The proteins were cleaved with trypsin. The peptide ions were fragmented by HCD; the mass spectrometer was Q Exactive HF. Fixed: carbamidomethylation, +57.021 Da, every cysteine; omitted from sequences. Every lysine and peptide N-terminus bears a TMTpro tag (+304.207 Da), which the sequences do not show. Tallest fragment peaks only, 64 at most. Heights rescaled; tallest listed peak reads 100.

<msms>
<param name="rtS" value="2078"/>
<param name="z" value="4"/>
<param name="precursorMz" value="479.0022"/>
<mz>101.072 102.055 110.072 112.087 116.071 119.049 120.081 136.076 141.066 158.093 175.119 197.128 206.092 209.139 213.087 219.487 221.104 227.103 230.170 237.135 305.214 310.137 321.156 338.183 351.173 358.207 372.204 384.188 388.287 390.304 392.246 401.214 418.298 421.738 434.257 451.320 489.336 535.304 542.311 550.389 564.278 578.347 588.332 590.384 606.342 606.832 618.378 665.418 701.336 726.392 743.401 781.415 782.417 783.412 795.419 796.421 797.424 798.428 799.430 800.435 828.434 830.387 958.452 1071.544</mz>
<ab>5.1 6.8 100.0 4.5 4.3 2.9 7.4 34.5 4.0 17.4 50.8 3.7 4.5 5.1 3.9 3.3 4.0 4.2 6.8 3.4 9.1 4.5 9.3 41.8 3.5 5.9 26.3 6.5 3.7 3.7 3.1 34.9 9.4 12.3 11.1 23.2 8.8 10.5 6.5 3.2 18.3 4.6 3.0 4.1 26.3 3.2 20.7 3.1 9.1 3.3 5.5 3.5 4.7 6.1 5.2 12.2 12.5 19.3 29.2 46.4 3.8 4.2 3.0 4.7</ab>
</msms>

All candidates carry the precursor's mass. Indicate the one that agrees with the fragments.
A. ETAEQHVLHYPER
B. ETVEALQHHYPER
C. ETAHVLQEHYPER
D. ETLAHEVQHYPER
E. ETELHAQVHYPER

C, peptide ETAHVLQEHYPER. Matching b and y ions: 9 for A, 8 for B, 14 for C, 8 for D and 8 for E.

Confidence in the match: 0.99
Assigned peaks:
* 110.07 = immonium H
* 175.12 = y1
* 401.21 = y3
* 136.08 = immonium Y
* 606.34 = b3
* 372.20 = b4^2+
* 564.28 = y4
* 158.09 = y1-NH3
* 421.74 = b5^2+
* 796.42 = b11-H2O^2+
* 434.26 = b1
* 535.30 = b2
* 701.34 = y5
* 305.21 = intact tag
* 102.06 = immonium E
* 542.31 = b7^2+
* 384.19 = y3-NH3
* 743.40 = b4
* 101.07 = immonium Q
* 209.14 = HV-CO internal
* 578.35 = a3
* 112.09 = immonium R-NH3
* 830.39 = y6
* 227.10 = PE internal
* 351.17 = y5^2+
* 237.14 = HV internal
* 606.83 = b8^2+
* 588.33 = b3-H2O